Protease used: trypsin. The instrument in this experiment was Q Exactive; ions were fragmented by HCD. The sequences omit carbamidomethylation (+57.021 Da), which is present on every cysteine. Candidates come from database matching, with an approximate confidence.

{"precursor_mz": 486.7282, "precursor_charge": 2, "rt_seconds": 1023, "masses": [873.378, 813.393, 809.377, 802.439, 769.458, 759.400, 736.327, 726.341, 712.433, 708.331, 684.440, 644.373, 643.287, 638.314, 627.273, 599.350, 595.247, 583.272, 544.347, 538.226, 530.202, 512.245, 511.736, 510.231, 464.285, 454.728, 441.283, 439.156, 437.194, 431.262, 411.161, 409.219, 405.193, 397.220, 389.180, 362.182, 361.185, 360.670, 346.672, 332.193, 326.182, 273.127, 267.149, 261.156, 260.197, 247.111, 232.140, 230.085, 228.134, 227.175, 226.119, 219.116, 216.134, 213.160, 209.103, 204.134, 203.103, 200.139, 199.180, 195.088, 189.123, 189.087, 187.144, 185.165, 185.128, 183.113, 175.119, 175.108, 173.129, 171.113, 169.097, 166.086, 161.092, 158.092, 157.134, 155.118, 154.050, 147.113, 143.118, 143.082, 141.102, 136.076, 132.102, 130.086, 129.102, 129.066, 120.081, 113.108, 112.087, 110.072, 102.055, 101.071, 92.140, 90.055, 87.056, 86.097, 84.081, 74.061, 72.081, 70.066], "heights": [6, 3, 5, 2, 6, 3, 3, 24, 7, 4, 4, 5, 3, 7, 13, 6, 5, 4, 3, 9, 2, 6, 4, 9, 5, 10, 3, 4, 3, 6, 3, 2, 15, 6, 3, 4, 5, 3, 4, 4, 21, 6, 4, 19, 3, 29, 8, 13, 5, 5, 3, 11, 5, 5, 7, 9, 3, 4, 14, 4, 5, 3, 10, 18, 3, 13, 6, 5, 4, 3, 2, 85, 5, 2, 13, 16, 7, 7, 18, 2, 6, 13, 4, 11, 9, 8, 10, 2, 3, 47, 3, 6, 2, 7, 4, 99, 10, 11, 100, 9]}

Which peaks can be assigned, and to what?
132.102 y1 +L, 189.123 y2 +G, 326.182 y3 +H, 397.220 y4 +A, 512.245 y5 +D, 627.273 y6 +D, 726.341 y7 +V, 873.378 y8 +M[Oxidation], 437.194 y8²⁺, 247.111 b2 +VM[Oxidation], 171.113 y2-H2O, 708.331 y7-H2O, 809.377 y8-CH4SO, 405.193 y8-CH4SO²⁺, 183.113 b2-CH4SO, 583.272 b6-CH4SO, 219.116 a2, 454.728 prec-CH4SO²⁺, 439.156 int. DDAH, 72.081 imm(V), 86.097 imm(L/I), 110.072 imm(H)

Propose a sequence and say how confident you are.
VM[Oxidation]VDDAHGL - 99%

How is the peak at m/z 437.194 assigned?
The peak at m/z 437.194 comes from y8²⁺, that is, the last 8 residues (MVDDAHGL), charge 2+.

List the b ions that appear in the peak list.
b2.

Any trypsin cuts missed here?
Count: 0.

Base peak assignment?
The ion imm(V) gives the peak at m/z 72.081; it corresponds to the immonium ion of valine.